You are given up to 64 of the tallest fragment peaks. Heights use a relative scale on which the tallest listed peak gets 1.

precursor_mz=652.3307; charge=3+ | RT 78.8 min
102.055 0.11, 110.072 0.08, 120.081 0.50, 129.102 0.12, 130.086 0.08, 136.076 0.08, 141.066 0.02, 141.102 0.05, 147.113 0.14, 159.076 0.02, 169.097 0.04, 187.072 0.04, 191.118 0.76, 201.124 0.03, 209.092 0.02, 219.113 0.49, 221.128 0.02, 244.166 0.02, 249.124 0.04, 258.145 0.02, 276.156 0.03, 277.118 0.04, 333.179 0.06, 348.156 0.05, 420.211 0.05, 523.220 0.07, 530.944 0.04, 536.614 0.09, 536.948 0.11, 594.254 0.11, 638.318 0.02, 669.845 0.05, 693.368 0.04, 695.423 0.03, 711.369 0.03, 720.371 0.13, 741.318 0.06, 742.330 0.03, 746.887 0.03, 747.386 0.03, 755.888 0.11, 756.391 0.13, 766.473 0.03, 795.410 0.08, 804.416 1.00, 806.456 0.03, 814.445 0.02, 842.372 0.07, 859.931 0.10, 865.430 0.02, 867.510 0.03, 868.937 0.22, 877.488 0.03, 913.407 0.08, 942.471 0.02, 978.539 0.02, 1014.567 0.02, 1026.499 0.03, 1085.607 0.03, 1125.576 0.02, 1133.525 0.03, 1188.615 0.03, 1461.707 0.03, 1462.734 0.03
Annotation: y1 +K 147.113; y2 +E 276.156; y3 +G 333.179; y4 +S 420.211; y5 +C 523.220; y6 +A 594.254; y7 +F 741.318; y8 +T 842.372; y9 +A 913.407; y10 +I 1026.499; y13²⁺ +GRV 669.845; y14²⁺ +T 720.371; y15²⁺ +A 755.888; y16²⁺ +P 804.416; y16³⁺ 536.614; y17²⁺ +E 868.937; y18²⁺ +F 942.471; b2 +AF 219.113; b3 +E 348.156; y1-H2O 129.102; y1-NH3 130.086; y2-H2O 258.145; y14-H2O²⁺ 711.369; y15-H2O²⁺ 746.887; y16-H2O²⁺ 795.410; y17-H2O²⁺ 859.931; a2 191.118; int TG-H2O 141.066; int PA-CO 141.102; int TG 159.076; int PA 169.097; int GE 187.072; int TF-CO 221.128; int TF 249.124; int FE 277.118; immonium E 102.055; immonium F 120.081; y16³⁺ iso1 536.948; y15-H2O²⁺ iso1 747.386; y15²⁺ iso1 756.391
Hits:
* AFEPATGRVIATFACSGEK | firm, 99%
Calculated monoisotopic mass: 1953.9618 Da
Mass error: +4.3 ppm
Source protein: 4-trimethylaminobutyraldehyde dehydrogenase (Aldh9a1, Q9JLJ2)
Measured neutral mass: 1953.970 Da

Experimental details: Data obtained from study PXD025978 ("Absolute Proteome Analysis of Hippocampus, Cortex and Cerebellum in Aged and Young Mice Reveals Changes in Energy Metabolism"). Taxon: Mus musculus. Brain regions lysed in SDS; MED FASP digestion with LysC then trypsin without cysteine alkylation; LC-MS/MS on Q Exactive HF; MaxQuant analysis with total protein approach quantification. Sample conditions: strain: C57BL/10J; extract: SDS lysate, MED FASP LysC and trypsin digest. Cleaved with trypsin. Fragmentation: HCD; instrument: Q Exactive HF.